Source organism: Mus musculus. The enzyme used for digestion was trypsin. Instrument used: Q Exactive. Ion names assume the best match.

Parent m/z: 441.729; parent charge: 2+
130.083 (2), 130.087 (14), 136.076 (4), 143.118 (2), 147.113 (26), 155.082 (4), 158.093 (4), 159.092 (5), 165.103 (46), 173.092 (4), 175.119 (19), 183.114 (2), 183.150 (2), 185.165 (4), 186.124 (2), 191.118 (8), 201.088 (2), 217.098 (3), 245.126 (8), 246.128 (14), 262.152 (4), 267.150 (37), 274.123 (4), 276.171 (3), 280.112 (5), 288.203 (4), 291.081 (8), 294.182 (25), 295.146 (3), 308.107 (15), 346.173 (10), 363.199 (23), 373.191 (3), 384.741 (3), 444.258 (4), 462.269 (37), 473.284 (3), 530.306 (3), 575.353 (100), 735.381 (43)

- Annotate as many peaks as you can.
  y1 +R at 175.119, y2 +S at 262.152, y3 +T at 363.199, y4 +V at 462.269, y5 +L at 575.353, y6 +C(cam) at 735.381, b2 +FC(cam) at 308.107, y1-NH3 at 158.093, y2-NH3 at 245.126, y3-NH3 at 346.173, y4-H2O at 444.258, a2 at 280.112, int C(cam)L-CO at 246.128, int C(cam)L at 274.123, int C(cam)LV at 373.191

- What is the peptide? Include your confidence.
  FC(cam)LVTSR [99%]